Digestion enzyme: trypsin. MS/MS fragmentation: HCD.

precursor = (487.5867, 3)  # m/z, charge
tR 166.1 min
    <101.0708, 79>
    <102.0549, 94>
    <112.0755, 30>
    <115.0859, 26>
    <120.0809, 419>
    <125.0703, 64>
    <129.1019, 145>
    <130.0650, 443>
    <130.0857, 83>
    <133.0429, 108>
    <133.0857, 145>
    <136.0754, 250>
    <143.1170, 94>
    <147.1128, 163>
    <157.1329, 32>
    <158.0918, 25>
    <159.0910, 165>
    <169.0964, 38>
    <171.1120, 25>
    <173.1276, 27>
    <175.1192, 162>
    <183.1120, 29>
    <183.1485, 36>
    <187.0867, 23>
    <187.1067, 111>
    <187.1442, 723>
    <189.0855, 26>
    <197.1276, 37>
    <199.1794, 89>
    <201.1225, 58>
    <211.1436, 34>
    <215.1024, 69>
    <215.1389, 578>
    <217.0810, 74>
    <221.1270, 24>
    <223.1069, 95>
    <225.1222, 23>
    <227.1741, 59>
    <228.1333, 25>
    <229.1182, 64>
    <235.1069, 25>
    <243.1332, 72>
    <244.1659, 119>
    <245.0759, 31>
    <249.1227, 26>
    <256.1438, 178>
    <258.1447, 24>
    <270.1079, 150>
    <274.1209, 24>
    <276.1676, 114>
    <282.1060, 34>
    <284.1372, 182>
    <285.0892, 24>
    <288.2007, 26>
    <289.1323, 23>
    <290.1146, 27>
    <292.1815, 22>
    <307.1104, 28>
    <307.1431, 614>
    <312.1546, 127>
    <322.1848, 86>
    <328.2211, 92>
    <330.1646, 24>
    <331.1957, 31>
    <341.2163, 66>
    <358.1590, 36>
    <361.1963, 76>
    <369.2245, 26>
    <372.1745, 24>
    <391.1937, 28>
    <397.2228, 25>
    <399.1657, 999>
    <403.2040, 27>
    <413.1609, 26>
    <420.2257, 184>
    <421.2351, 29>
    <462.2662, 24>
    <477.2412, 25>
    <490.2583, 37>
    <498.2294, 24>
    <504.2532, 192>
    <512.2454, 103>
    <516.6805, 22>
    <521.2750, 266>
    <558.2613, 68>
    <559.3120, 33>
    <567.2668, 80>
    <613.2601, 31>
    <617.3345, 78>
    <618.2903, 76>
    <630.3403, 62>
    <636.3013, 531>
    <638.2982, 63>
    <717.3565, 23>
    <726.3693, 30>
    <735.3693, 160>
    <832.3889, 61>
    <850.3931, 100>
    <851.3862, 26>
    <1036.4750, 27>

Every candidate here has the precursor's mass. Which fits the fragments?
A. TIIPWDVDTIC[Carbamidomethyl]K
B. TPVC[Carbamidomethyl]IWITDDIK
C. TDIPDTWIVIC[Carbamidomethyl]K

Candidate A, TIIPWDVDTIC[Carbamidomethyl]K.

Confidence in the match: 0.99
Fragment matches:
147.1128 y1 +K
307.1431 y2 +C[Carbamidomethyl]
420.2257 y3 +I
521.2750 y4 +T
636.3013 y5 +D
735.3693 y6 +V
850.3931 y7 +D
1036.4750 y8 +W
567.2668 y9++ +P
215.1389 b2 +TI
328.2211 b3 +I
129.1019 y1-H2O
130.0857 y1-NH3
289.1323 y2-H2O
290.1146 y2-NH3
403.2040 y3-NH3
504.2532 y4-NH3
618.2903 y5-H2O
717.3565 y6-H2O
832.3889 y7-H2O
558.2613 y9-H2O++
197.1276 b2-H2O
187.1442 a2
183.1485 internal IP-CO
187.1067 internal DV-CO
189.0855 internal DT-CO
199.1794 internal II-CO
211.1436 internal IP
215.1024 internal DV
217.0810 internal DT
227.1741 internal II
256.1438 internal PW-CO
274.1209 internal IC[Carbamidomethyl]
284.1372 internal PW
312.1546 internal DTI-H2O
330.1646 internal DTI
397.2228 internal IPW
399.1657 internal PWD
613.2601 internal PWDVD
133.0429 immonium C(cam)
159.0910 immonium W